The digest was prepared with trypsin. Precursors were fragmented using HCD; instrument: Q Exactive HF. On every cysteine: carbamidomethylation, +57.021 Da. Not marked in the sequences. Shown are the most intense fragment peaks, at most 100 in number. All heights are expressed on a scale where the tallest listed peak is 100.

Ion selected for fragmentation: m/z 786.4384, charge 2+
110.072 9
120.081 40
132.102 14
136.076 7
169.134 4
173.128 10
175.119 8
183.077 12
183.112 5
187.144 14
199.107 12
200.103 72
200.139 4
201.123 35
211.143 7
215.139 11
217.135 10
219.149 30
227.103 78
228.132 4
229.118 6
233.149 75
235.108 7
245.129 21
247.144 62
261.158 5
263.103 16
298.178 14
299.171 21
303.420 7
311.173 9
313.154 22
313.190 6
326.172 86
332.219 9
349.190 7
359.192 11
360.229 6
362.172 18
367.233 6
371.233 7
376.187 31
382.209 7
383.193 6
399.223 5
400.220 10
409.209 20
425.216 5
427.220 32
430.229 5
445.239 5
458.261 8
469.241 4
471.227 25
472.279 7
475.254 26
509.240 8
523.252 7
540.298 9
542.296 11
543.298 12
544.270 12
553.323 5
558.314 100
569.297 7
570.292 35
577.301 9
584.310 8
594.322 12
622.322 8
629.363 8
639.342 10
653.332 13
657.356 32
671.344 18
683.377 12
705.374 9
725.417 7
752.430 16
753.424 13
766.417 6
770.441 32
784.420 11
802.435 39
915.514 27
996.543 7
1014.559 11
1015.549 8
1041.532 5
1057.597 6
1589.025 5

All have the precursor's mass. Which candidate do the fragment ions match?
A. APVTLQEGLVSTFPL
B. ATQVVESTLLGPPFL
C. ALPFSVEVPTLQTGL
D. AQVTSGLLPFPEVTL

D

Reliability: 0.99
Assigned peaks: immonium F (120.081), y1 (132.102), b2-NH3 (183.077), b2 (200.103), y2-H2O (215.139), y2 (233.149), b3 (299.171), internal-PEV (326.172), y3 (332.219), internal-TSGL (359.192), b4-H2O (382.209), b4-NH3 (383.193), b4 (400.220), internal-PEVT (427.220), b5-H2O (469.241), internal-PFPE (471.227), y5-H2O (540.298), b6 (544.270), y5 (558.314), internal-PFPEV (570.292), a7 (629.363), b7-H2O (639.342), b7 (657.356), internal-PFPEVT (671.344), y6 (705.374), b8-H2O (752.430), b8 (770.441), y7-H2O (784.420), y7 (802.435), y8 (915.514), b10-H2O (996.543), b10 (1014.559)